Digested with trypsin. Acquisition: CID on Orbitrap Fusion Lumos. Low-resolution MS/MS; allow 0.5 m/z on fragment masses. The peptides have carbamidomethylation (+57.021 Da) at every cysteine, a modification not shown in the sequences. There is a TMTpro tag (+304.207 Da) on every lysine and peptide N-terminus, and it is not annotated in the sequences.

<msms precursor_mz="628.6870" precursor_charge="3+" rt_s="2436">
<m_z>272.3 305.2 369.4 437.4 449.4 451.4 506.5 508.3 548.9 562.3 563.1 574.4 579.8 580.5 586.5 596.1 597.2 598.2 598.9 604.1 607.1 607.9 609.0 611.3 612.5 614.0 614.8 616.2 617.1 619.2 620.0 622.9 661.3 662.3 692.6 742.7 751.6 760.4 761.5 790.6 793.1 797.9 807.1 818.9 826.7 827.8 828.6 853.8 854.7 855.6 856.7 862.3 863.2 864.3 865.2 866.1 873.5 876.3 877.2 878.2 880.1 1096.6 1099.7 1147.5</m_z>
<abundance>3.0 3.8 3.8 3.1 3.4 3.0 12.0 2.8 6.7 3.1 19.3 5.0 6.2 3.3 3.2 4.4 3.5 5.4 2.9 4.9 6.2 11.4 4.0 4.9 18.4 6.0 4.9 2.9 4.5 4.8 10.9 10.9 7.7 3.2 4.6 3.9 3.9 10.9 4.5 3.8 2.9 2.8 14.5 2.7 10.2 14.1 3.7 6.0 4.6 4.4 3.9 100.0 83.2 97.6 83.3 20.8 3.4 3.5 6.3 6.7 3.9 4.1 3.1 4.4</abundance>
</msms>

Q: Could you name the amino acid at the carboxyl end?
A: Arginine, written R.

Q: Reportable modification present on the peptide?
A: No, nothing to report.

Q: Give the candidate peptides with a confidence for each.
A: KCNIVCTQPR
Match confidence: 0.99

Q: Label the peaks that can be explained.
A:
  272.3 y2
  661.3 y5
  760.4 y6
  873.5 y7
  437.4 y7^2+
  1147.5 y9
  574.4 y9^2+
  506.5 b3^2+
  563.1 b4^2+
  612.5 b5^2+
  692.6 b6^2+
  807.1 b8^2+
  622.9 precursor-18^3+
  662.3 y5 iso1
  761.5 y6 iso1

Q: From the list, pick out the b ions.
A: b3, b4, b5, b6 and b8.